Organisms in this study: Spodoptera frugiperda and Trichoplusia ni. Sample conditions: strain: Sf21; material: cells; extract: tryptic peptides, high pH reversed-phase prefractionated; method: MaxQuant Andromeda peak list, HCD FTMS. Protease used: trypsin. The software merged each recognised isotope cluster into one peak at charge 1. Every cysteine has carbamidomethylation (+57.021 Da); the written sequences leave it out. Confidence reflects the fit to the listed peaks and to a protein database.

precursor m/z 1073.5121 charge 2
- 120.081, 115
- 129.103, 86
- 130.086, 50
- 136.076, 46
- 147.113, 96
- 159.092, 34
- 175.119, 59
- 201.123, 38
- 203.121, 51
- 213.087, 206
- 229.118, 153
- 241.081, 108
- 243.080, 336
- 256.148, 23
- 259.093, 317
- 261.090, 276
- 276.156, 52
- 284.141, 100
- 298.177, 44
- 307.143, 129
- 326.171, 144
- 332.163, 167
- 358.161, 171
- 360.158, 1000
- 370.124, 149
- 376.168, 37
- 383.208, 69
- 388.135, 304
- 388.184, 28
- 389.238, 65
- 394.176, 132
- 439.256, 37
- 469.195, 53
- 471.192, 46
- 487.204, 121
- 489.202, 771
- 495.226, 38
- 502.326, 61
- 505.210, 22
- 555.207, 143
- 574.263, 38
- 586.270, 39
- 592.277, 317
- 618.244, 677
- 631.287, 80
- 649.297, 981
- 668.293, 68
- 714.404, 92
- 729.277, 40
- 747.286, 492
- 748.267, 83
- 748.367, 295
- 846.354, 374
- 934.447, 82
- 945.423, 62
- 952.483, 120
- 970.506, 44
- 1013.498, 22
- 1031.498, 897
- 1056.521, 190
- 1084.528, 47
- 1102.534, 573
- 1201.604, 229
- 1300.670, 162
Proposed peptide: [Acetyl]-SMVEEEVVVAPWVGPTSCK (very high, 99%)
Mods: acetylation on the N-terminus
Error: -1.2 ppm
Share of listed intensity explained: 85%
Neutral mass: 2145.010 Da
Marked peaks: y1-H2O at 129.103, y1-NH3 at 130.086, y1 at 147.113, imm W at 159.092, int(VE-CO) at 201.123, int(VE) at 229.118, int(EE-H2O) at 241.081, b2-H2O at 243.080, int(PW-CO) at 256.148, int(EE) at 259.093, b2 at 261.090, int(PW) at 284.141, y2 at 307.143, a3 at 332.163, int(VEE) at 358.161, b3 at 360.158, int(EEE-H2O) at 370.124, y3-H2O at 376.168, int(PWV) at 383.208, int(EEE) at 388.135, y3 at 394.176, b4-H2O at 471.192, int(VEEE) at 487.204, b4 at 489.202, y4 at 495.226, y5-H2O at 574.263, y5 at 592.277, b5 at 618.244, y6-H2O at 631.287, y6 at 649.297, b6-H2O at 729.277, b6 at 747.286, y7 at 748.367, b7 at 846.354, y8 at 934.447, b8 at 945.423, y9 at 1031.498, y10-H2O at 1084.528, y10 at 1102.534, y11 at 1201.604, y12 at 1300.670